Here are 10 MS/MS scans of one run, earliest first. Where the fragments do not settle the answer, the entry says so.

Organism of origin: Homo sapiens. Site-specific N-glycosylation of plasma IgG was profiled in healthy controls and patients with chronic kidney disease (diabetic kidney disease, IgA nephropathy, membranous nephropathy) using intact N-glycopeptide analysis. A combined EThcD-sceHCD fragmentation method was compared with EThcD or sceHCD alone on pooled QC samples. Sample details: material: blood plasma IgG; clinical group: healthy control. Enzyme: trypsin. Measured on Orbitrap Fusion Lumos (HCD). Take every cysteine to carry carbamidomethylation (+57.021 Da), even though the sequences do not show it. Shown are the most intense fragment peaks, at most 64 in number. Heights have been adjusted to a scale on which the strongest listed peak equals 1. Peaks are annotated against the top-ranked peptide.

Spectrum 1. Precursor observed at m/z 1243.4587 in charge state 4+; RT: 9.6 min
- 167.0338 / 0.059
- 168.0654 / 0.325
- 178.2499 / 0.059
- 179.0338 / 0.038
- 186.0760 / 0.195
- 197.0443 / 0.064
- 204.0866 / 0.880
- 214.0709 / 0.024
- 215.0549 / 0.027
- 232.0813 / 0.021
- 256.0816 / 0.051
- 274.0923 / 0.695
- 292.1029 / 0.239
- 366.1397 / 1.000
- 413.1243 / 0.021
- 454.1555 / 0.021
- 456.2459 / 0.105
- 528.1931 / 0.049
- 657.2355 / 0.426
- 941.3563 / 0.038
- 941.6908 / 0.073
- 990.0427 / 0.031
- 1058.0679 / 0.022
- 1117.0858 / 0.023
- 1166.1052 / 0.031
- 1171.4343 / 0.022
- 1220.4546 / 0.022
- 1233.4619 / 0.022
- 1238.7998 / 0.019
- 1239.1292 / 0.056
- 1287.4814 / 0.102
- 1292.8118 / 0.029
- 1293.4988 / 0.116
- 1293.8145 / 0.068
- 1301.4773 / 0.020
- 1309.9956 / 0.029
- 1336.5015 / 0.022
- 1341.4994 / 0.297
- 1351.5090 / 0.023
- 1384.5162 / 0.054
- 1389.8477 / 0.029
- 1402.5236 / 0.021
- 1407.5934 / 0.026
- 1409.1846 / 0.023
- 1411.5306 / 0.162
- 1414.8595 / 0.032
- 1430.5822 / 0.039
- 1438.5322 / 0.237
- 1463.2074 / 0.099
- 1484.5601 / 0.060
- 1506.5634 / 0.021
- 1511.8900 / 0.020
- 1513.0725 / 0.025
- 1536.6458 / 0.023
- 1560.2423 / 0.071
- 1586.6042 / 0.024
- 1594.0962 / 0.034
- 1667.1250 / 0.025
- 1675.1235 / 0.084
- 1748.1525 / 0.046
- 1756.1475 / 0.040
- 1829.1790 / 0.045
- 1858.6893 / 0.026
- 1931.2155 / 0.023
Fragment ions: no ion series assigned
Peptide candidates: no reliable match

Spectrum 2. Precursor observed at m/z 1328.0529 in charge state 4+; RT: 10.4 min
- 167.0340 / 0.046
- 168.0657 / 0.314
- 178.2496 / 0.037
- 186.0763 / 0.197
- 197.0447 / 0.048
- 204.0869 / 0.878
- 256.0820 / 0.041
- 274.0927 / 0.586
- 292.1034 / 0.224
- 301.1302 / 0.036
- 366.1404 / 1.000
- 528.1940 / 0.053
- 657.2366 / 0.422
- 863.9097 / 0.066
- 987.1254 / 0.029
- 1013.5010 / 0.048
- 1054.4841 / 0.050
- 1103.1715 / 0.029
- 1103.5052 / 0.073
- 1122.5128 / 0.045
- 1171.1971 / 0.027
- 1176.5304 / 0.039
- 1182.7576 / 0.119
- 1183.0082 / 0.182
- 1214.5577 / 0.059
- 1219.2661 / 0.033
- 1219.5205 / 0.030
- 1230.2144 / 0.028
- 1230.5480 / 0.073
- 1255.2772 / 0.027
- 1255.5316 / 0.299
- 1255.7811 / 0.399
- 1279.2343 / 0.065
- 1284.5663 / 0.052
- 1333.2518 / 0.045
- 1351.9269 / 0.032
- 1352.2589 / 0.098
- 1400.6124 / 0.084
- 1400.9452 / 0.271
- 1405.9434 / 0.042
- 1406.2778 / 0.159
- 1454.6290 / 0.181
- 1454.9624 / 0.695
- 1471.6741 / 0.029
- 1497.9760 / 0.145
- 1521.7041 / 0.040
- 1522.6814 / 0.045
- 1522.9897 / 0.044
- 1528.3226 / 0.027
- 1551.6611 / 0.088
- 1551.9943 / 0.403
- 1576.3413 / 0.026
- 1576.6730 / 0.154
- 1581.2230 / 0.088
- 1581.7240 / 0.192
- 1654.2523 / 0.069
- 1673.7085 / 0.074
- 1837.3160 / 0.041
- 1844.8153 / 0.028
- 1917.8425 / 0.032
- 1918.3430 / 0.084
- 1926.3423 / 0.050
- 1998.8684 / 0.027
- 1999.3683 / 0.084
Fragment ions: no ion series assigned
Peptide candidates: not identified

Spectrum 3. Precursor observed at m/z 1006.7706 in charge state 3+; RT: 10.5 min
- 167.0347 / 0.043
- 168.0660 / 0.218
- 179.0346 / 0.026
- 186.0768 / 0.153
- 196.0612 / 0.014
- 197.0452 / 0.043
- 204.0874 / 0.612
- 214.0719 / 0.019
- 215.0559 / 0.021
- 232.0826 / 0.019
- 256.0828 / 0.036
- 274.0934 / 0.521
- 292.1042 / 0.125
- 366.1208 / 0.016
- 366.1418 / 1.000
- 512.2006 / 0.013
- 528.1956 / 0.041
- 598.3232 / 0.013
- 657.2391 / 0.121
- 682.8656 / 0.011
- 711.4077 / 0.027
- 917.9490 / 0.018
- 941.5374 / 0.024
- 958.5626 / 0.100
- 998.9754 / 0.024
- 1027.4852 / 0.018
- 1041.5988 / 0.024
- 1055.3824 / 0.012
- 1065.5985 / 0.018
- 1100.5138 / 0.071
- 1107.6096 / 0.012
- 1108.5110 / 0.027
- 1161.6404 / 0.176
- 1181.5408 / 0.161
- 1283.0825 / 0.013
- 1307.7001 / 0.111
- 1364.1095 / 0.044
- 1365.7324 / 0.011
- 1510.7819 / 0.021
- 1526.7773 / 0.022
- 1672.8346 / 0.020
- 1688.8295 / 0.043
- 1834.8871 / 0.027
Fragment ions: 168.0660 -> oxonium HexNAc-2H2O | 186.0768 -> oxonium HexNAc-H2O | 204.0874 -> oxonium HexNAc | 274.0934 -> oxonium NeuAc-H2O | 292.1042 -> oxonium NeuAc | 366.1418 -> oxonium HexHexNAc | 512.2006 -> oxonium HexHexNAcFuc | 528.1956 -> oxonium Hex2HexNAc | 598.3232 -> b6+ | 657.2391 -> oxonium HexHexNAcNeuAc | 682.8656 -> Y2++ | 711.4077 -> b7+ | 958.5626 -> Y0+ | 1161.6404 -> Y1+ | 1307.7001 -> Y1+Fuc+ | 1510.7819 -> Y2+Fuc+ | 1526.7773 -> Y3+ | 1688.8295 -> Y4+
Peptide candidates:
- TPLTAN[Glycan:HexNAc4Hex5Fuc1NeuAc1]ITK - 0.90
Error: +1.8 ppm | Residues the ladder does not order: T1-N6, T8-K9

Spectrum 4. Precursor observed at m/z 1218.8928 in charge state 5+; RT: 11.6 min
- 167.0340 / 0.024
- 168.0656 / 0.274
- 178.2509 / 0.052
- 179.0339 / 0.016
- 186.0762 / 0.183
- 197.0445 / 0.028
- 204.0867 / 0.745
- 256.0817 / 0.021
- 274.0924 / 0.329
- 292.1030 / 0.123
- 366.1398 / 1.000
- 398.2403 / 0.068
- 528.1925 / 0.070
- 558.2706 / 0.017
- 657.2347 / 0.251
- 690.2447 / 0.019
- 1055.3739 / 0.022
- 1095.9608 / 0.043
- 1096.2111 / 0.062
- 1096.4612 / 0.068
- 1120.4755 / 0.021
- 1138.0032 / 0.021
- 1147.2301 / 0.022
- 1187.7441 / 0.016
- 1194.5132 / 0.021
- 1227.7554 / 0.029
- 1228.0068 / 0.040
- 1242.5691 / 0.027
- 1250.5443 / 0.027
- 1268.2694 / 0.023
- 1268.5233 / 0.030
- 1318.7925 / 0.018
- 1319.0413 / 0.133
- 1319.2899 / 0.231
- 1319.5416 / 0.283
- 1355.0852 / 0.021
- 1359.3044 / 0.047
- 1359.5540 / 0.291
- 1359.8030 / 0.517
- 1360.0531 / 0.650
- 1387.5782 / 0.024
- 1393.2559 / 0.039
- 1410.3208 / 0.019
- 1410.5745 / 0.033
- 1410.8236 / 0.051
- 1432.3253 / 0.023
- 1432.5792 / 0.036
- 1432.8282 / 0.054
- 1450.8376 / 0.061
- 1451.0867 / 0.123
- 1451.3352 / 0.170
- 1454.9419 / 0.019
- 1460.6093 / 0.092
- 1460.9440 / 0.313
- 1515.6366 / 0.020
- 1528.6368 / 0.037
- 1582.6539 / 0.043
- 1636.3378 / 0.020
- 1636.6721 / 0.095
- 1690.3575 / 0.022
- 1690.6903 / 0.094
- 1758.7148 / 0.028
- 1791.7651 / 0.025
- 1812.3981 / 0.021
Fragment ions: no ion series assigned
Peptide candidates: unidentified

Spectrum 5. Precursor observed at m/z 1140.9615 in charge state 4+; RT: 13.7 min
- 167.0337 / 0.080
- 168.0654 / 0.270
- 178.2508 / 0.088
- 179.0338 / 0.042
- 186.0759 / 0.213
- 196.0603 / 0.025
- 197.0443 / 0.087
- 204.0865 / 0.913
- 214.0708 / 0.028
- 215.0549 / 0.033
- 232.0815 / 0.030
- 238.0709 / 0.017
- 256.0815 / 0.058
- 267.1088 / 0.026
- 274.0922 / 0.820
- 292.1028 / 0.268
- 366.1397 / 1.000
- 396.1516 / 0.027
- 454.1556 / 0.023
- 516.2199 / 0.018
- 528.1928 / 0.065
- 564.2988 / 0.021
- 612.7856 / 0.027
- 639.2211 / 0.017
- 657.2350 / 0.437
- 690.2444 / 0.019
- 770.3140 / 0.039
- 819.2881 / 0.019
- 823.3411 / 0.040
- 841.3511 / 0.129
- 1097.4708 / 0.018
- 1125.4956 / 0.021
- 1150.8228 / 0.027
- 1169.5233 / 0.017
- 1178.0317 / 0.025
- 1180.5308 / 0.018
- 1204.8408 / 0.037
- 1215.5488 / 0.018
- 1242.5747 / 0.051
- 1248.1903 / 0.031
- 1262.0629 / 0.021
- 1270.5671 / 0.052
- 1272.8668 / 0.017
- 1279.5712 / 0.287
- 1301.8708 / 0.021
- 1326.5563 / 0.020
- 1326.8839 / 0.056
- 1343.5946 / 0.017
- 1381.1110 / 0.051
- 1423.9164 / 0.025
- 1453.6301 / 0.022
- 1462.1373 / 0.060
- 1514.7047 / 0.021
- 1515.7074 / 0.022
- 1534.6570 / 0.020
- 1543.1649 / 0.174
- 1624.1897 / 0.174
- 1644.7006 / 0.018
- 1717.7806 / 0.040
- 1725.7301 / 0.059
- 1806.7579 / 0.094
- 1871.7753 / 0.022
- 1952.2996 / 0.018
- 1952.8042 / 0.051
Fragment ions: 168.0654 -> oxonium HexNAc-2H2O | 186.0759 -> oxonium HexNAc-H2O | 204.0865 -> oxonium HexNAc | 267.1088 -> b2+ | 274.0922 -> oxonium NeuAc-H2O | 292.1028 -> oxonium NeuAc | 366.1397 -> oxonium HexHexNAc | 396.1516 -> b3+ | 528.1928 -> oxonium Hex2HexNAc | 564.2988 -> y5+ | 639.2211 -> b5-H2O+ | 657.2350 -> oxonium HexHexNAcNeuAc | 770.3140 -> b6+ | 823.3411 -> b7-H2O+ | 841.3511 -> b7+ | 1178.0317 -> Y0++ | 1180.5308 -> b10+ | 1279.5712 -> Y1++ | 1343.5946 -> b11+ | 1381.1110 -> Y2++ | 1462.1373 -> Y3++ | 1514.7047 -> y13+ | 1515.7074 -> y13+ isotope | 1543.1649 -> Y4++ | 1624.1897 -> Y5++
Peptide candidates:
- EHETCLAPELYNGN[Glycan:HexNAc4Hex5NeuAc2]YSTTQK with an M+1 precursor - 0.90
Residues the ladder does not order: E1-H2, T4-L6, P8-L10, N12-Y15, S16-K20

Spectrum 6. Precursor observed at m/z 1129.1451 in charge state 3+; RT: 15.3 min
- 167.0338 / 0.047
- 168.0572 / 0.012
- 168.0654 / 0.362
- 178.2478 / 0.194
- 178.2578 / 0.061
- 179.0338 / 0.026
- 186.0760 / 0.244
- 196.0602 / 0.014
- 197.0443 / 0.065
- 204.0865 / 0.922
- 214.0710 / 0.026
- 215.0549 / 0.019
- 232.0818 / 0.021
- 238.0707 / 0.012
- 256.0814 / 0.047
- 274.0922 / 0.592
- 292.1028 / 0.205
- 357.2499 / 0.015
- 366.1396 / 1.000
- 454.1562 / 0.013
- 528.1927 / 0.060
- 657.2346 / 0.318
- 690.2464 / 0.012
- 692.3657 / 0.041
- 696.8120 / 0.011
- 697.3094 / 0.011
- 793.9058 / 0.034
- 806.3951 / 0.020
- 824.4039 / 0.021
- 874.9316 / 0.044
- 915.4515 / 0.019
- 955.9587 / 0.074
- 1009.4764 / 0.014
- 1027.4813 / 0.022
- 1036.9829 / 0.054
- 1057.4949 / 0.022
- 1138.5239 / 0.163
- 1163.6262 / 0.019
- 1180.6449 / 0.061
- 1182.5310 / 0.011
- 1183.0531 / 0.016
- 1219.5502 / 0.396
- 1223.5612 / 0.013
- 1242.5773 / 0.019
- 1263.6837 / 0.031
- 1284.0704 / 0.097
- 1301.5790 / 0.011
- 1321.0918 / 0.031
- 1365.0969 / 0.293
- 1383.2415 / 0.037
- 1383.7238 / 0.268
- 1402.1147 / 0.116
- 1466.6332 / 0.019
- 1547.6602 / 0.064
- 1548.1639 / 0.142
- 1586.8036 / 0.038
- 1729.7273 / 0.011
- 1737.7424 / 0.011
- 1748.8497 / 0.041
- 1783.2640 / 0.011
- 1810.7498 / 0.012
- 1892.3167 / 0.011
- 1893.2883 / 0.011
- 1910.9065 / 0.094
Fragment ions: no ion series assigned
Peptide candidates: no reliable match

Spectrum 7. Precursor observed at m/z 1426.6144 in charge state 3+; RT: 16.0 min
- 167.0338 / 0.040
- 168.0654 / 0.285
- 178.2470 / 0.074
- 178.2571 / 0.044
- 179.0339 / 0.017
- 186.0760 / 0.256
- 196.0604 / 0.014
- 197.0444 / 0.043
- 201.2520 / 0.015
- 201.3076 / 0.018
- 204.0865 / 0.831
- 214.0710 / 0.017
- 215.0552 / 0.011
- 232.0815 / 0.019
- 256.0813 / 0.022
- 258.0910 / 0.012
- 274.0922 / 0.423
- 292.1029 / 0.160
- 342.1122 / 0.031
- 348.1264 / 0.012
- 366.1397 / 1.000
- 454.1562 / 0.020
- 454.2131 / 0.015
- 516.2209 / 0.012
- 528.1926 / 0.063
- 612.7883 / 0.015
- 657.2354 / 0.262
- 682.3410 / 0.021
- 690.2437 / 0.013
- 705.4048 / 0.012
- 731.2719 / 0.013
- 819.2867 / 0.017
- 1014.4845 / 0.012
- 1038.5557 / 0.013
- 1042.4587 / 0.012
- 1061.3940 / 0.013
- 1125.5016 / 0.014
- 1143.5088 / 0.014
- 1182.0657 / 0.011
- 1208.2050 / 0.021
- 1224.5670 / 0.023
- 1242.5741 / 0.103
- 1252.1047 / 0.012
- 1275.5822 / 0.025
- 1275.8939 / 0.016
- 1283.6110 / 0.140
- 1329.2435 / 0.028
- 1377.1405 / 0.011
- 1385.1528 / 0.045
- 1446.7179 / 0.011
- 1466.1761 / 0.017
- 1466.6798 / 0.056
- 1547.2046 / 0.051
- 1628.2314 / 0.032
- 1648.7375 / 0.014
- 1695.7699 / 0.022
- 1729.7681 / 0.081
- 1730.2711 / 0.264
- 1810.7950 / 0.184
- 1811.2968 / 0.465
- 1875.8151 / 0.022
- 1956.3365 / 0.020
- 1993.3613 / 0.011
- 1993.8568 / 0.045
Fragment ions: no ion series assigned
Peptide candidates: unassigned

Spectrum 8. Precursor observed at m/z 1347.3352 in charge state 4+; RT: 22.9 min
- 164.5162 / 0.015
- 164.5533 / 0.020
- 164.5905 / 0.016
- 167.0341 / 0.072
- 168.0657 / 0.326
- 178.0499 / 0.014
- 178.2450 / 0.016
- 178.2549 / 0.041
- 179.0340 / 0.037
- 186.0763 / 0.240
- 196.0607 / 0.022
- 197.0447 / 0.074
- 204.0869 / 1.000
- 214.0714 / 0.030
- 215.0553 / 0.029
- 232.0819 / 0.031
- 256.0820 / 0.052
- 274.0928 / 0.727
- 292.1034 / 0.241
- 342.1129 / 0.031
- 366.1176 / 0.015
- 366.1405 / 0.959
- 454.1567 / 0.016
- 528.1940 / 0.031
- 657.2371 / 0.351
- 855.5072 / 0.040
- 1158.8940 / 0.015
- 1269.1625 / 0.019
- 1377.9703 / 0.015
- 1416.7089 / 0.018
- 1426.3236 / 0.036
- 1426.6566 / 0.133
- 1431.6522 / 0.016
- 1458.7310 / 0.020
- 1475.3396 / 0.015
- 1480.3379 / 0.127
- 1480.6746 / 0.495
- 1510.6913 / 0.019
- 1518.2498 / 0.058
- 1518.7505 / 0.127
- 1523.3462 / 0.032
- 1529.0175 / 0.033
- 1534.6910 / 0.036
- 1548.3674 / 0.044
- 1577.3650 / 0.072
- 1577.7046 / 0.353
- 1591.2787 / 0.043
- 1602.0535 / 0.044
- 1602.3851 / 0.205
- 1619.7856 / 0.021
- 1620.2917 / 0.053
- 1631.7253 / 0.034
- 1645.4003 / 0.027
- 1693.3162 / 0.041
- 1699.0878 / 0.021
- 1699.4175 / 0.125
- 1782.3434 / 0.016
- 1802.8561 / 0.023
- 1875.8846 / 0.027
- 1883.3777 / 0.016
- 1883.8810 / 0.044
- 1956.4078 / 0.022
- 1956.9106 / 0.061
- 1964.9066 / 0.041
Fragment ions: no ion series assigned
Peptide candidates: unknown

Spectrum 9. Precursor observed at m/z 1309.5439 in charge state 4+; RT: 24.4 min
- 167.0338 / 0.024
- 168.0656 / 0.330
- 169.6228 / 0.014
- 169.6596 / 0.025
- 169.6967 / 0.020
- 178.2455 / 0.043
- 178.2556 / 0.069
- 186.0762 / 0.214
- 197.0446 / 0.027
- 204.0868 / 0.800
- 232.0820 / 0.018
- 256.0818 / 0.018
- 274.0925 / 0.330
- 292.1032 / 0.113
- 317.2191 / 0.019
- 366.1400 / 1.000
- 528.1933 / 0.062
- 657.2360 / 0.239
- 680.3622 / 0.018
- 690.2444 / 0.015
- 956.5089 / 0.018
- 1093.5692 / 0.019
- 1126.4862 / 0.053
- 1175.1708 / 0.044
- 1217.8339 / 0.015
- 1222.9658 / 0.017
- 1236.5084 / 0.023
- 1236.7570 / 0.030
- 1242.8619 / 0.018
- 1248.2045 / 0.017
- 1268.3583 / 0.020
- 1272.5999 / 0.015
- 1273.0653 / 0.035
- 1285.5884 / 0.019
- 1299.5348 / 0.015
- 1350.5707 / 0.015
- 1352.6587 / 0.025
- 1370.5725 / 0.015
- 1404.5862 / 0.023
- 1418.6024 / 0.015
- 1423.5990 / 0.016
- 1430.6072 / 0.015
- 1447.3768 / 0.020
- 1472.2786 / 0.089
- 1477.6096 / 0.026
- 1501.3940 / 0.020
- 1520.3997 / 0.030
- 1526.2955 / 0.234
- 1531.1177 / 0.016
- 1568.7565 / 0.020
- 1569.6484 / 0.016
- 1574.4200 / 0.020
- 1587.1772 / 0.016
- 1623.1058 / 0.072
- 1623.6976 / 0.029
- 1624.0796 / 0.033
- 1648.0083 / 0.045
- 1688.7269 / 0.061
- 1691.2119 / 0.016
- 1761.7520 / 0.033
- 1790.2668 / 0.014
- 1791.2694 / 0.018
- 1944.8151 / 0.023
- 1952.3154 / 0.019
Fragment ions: no ion series assigned
Peptide candidates: no confident match

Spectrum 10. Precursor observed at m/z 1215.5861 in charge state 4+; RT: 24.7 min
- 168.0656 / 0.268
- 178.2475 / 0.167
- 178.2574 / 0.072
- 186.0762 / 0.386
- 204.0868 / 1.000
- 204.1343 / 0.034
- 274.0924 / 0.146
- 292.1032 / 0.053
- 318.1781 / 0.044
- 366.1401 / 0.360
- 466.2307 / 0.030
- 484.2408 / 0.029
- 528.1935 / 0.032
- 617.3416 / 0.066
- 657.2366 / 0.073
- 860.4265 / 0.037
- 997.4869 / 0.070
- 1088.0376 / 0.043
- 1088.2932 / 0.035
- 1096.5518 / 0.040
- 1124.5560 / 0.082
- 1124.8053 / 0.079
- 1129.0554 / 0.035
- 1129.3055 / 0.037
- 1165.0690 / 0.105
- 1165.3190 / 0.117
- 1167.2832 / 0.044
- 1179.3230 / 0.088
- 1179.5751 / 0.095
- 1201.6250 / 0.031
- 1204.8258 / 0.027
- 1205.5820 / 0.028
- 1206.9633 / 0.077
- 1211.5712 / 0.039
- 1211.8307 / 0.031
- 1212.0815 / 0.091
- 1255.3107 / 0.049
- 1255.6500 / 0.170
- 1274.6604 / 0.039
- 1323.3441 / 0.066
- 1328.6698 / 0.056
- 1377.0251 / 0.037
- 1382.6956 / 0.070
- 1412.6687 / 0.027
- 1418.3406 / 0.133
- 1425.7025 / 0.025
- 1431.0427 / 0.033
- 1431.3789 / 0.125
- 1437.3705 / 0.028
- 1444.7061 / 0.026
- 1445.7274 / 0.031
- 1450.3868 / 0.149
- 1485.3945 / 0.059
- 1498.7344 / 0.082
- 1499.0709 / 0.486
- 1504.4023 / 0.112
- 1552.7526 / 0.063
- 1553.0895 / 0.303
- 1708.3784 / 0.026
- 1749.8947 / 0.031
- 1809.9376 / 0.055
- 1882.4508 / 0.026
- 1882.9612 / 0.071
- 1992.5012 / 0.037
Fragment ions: no ion series assigned
Peptide candidates: no peptide assigned